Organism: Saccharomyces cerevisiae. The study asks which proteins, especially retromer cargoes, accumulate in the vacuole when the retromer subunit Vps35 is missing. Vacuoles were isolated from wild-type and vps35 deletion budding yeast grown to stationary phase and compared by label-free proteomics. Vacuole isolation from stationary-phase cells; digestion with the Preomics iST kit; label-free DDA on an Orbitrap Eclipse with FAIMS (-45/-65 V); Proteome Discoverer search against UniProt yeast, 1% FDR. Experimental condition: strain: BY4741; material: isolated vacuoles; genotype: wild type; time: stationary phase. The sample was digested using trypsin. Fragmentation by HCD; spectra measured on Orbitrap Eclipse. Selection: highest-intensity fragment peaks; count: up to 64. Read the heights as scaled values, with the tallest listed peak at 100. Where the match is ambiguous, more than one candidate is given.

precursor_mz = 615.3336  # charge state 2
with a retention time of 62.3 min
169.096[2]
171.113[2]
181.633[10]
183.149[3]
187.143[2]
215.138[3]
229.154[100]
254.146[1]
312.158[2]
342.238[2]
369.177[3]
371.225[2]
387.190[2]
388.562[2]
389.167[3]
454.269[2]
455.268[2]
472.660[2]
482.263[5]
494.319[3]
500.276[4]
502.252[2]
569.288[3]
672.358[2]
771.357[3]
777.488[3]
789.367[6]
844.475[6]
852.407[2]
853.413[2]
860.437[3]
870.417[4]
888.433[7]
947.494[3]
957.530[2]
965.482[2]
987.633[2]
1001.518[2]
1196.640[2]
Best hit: ESLGLSSDVLPL
Confidence: 90%
Other possibilities: nothing close
Modifications: none
Molecular formula: C54H92N12O20
Theoretical neutral mass: 1228.6551 Da
Precursor error: -2.0 ppm
Share of listed intensity explained: 70%
Neutral mass: 1228.653 Da
Peptide ends: one end was not made by the enzyme
Explained peaks:
mz,ion
171.11,int(LG)
229.15,y_2
312.16,b_3-H2O
342.24,y_3
369.18,b_4-H2O
387.19,b_4
389.17,int(SSDV)
482.26,b_5-H2O
500.28,b_5
569.29,b_6-H2O
771.36,b_8-H2O
789.37,b_8
860.44,a_9
870.42,b_9-H2O
888.43,b_9
1001.52,b_10